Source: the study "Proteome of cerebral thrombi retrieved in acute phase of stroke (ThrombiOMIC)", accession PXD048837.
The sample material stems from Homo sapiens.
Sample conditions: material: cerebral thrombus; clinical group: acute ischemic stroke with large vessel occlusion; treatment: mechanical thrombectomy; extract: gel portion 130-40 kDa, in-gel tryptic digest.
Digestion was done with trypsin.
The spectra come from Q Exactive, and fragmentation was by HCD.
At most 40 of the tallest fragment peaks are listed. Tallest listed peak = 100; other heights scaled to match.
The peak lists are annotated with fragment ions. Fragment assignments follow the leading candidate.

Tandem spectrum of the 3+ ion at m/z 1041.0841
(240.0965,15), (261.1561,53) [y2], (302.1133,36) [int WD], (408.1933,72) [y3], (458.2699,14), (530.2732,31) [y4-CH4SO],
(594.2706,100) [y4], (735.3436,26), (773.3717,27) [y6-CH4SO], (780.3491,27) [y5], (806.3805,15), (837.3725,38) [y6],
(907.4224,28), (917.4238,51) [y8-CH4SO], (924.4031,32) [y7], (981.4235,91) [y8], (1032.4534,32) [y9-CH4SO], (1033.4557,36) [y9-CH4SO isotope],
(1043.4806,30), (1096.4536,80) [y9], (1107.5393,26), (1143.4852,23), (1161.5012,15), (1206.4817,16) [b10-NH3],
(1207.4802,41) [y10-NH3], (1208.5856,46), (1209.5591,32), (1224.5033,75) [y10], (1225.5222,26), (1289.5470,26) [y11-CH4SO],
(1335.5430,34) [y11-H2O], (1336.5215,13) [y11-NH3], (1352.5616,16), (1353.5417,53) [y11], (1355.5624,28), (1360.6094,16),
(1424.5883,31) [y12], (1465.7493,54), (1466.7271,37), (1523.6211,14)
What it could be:
  STWDNDNDKFEGNC[Propionamide]AEQDGSGWWM[Oxidation]NK (secure, 99%)
Molecular formula: C131H181N37O49S2
Calculated mass: 3120.2250 Da
Precursor error: +1.7 ppm
Intensity explained: 68%
Cleavages seen: 11 of 25
Organism: Homo sapiens
Observed mass: 3120.230 Da
Order not shown by the fragments: S1-C14, N25-K26